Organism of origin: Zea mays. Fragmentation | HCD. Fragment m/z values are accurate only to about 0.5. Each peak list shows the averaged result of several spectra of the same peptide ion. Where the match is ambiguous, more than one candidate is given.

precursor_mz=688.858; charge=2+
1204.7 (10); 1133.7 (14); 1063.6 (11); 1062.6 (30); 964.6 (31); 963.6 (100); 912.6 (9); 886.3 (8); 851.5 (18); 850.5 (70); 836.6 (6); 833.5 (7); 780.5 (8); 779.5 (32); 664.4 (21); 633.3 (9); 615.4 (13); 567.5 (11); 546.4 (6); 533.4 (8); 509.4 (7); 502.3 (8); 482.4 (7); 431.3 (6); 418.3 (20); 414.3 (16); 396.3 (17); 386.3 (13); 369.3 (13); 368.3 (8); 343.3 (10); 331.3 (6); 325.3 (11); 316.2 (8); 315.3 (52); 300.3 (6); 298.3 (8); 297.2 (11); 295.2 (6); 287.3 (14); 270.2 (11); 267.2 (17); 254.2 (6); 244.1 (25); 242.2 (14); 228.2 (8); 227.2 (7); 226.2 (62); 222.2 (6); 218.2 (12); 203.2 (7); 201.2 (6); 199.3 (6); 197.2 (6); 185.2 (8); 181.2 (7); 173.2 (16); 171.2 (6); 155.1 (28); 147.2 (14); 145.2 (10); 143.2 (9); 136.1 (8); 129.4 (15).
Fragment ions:
mz,ion
145.2,a(2)
147.2,y(1)
155.1,b(2)-H2O
173.2,b(2)
201.2,y(2)-NH3
218.2,y(2)
226.2,b(3)-H2O
244.1,b(3)
287.3,a(4)
297.2,b(4)-H2O
315.3,b(4)
331.3,y(3)
386.3,a(5)
396.3,b(5)-H2O
414.3,b(5)
418.3,y(4)
482.4,y(9)++
509.4,b(6)-H2O
533.4,y(5)
567.5,y(11)++
664.4,y(6)
779.5,y(7)
780.5,y(7) 13C
833.5,y(8)-NH3
850.5,y(8)
851.5,y(8) 13C
963.6,y(9)
964.6,y(9) 13C
1062.6,y(10)
1063.6,y(10) 13C
1133.7,y(11)
1204.7,y(12)
Best hit: ATAAVLADMDSIAK
How sure: firm, 99%
Modified residues: none
Theoretical neutral mass: 1375.7017 Da
Order not shown by the fragments: A1-T2